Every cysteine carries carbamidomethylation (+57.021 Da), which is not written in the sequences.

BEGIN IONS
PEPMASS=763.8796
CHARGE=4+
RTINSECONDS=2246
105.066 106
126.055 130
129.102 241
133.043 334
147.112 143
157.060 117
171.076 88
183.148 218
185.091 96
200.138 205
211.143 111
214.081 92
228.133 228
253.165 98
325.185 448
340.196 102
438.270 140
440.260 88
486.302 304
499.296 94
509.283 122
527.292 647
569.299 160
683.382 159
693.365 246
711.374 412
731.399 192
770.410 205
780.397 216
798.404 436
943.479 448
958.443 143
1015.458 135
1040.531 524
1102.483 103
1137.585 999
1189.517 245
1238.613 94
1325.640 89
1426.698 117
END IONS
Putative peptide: [Delta:H(2)C(2)]-IRGSSPSSCGSSPLNITSTPPPDASSPGGKK
Match confidence: 0.90
Modifications: an acetaldehyde adduct on the N-terminus
Calculated monoisotopic mass: 3051.4931 Da
Error: -1.3 ppm
Matched intensity: 92%
Protein match: Basic helix-loop-helix ARNT-like protein 1 (BMAL1, O00327)
Organism: Homo sapiens
Neutral mass: 3051.489 Da
Residues the ladder does not order: I1-S4, P6-S7, P13-N15, T17-S18, P22-D23, A24-S26, P27-K30
Interpreted peaks: 147.112 = y1, 486.302 = y5, 731.399 = y8, 943.479 = y10, 1040.531 = y11, 1137.585 = y12, 569.299 = y12(2+), 1238.613 = y13, 1426.698 = y15, 770.410 = y16(2+), 440.260 = b4, 527.292 = b5, 711.374 = b7, 798.404 = b8, 958.443 = b9, 1015.458 = b10, 1102.483 = b11, 1189.517 = b12, 129.102 = y1-H2O, 509.283 = b5-H2O, 693.365 = b7-H2O, 780.397 = b8-H2O, 499.296 = a5, 683.382 = a7, 183.148 = int. PL-CO, 185.091 = int. SP, 200.138 = int. LN-CO, 211.143 = int. PL, 228.133 = int. LN, 325.185 = int. PLN, 340.196 = int. PGGK, 438.270 = int. PLNI, 133.043 = immonium C(cam)

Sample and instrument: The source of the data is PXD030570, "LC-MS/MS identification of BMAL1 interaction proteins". The origin of the sample is Homo sapiens. Enzyme used for proteolysis: trypsin. Acquisition details: instrument Q Exactive, fragmentation HCD.